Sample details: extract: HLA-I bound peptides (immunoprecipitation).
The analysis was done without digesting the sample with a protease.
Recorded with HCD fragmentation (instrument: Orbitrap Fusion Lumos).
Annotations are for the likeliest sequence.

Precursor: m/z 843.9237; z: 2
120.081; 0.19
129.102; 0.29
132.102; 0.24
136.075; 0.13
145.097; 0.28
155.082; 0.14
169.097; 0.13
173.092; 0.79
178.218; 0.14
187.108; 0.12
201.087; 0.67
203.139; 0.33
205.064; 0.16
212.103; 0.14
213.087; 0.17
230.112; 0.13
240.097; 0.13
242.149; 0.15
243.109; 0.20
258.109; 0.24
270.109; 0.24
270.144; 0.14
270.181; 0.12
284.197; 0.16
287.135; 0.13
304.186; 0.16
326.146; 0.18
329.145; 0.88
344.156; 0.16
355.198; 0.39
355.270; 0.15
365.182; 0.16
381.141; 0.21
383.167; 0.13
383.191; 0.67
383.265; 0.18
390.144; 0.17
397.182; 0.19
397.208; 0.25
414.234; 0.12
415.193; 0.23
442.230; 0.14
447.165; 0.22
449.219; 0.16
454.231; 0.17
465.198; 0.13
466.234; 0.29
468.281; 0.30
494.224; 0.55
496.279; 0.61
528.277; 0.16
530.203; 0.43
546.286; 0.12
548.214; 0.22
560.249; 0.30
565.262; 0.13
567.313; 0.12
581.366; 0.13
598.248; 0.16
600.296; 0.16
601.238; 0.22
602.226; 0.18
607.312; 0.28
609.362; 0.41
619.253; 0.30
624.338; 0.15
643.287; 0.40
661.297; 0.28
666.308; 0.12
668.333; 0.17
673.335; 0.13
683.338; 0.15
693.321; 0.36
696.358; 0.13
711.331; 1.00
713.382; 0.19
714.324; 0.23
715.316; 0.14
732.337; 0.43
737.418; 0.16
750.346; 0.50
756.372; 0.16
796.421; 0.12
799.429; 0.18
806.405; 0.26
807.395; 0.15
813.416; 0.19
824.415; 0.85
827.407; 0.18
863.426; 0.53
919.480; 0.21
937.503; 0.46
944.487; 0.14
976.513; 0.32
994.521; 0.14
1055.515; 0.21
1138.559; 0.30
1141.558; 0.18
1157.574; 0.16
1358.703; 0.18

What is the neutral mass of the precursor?
1685.833 Da, the result of (m/z minus 1.00728) times 2.

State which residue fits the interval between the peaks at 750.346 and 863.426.
The two peaks differ by 113.080; this matches leucine or isoleucine (L/I), residue mass 113.084.

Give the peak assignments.
132.102 [y1+], 203.139 [y2+], 304.186 [y3+], 546.286 [y6+], 693.321 [y7+], 750.346 [y8+], 863.426 [y9+], 976.513 [y10+], 1358.703 [y14+], 201.087 [b2+], 329.145 [b3+], 598.248 [b6+], 711.331 [b7+], 824.415 [b8+], 937.503 [b9+], 994.521 [b10+], 1141.558 [b11+], 414.234 [y4-H2O+], 528.277 [y6-H2O+], 732.337 [y8-H2O+], 799.429 [y9-CH4SO+], 806.405 [b8-H2O+], 807.395 [b8-NH3+], 919.480 [b9-H2O+], 173.092 [a2+], 683.338 [a7+], 796.421 [a8+], 243.109 [internal GGQ], 270.109 [internal PDG], 284.197 [internal GLI], 287.135 [internal GQT], 344.156 [internal GGQT], 383.191 [internal PDGL], 390.144 [internal M[Oxidation]GGQ], 496.279 [internal PDGLI], 609.362 [internal PDGLIL]

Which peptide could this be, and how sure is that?
AEQPDGLILGM[Oxidation]GGQTAL
How sure: confident

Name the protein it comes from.
Carbamoyl-phosphate synthase [ammonia], mitochondrial (CPS1, P31327), residues 498 to 514.

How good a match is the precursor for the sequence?
+2.0 ppm, based on a calculated m/z of 843.9220.

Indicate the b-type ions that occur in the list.
b2, b3, b6, b7, b8, b9, b10 and b11.